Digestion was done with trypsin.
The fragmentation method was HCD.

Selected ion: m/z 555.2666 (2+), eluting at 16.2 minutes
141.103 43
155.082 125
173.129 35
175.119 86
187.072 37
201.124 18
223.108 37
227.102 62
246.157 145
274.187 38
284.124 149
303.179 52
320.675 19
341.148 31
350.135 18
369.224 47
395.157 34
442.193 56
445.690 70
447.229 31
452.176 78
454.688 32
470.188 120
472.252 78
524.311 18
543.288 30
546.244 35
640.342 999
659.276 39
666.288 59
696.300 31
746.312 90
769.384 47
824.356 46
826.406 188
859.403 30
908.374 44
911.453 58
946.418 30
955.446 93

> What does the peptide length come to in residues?
It has 11 residues.

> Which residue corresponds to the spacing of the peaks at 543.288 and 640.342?
Here the gap is 97.054, a match for proline (P) with its residue mass of 97.053.

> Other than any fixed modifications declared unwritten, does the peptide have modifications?
Yes, namely deamidation on Q5.

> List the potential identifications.
GPEGQ(+0.98)PAPEAR
How sure: 99%
Could also be: none

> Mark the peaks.
b2: 155.082
y1: 175.119
internal EG: 187.072
internal PE: 227.102
y2: 246.157
b3: 284.124
y6++: 320.675
b4: 341.148
a5: 442.193
b5-H2O: 452.176
b5: 470.188
y4: 472.252
y5: 543.288
y6: 640.342
y7: 769.384
y8: 826.406
y9: 955.446

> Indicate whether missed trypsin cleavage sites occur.
No site was missed.

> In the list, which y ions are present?
y1, y2, y4, y5, y6, y7, y8 and y9.